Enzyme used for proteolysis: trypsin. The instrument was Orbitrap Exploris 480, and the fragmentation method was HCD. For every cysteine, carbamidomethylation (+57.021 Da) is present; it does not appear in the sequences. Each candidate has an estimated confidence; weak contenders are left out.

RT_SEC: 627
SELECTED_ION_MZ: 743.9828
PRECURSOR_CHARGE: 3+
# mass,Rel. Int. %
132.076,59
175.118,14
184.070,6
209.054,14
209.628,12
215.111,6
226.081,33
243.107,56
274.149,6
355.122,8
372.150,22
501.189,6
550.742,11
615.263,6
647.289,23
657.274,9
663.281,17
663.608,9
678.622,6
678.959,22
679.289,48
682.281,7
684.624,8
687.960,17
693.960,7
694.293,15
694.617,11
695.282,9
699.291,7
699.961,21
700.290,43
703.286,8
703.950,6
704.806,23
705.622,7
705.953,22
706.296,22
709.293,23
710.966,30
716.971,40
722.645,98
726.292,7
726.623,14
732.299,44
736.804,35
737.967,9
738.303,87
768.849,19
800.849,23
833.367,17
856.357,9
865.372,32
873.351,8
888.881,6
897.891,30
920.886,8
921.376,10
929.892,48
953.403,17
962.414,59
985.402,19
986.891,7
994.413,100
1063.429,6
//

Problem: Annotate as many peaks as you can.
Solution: 175.118 y1 | 209.628 y3++ | 215.111 a2 | 226.081 b2-NH3 | 243.107 b2 | 274.149 y4++ | 355.122 b3-NH3 | 372.150 b3 | 501.189 b4 | 550.742 y8++ | 615.263 y9++ | 647.289 y10-CH4SO++ | 663.281 y15+++ | 679.289 y10++ | 704.806 y11-CH4SO++ | 722.645 prec-CH4SO+++ | 736.804 y11++ | 737.967 prec-H2O+++ | 738.303 prec-NH3+++ | 768.849 y12-CH4SO++ | 800.849 y12++ | 833.367 y13-CH4SO++ | 856.357 y13-H2O++ | 865.372 y13++ | 873.351 b7 | 897.891 y14-CH4SO++ | 920.886 y14-H2O++ | 921.376 y14-NH3++ | 929.892 y14++ | 962.414 y15-CH4SO++ | 985.402 y15-H2O++ | 994.413 y15++

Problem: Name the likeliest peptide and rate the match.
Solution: NQEEEKDQEM(ox)NYEESRR 99%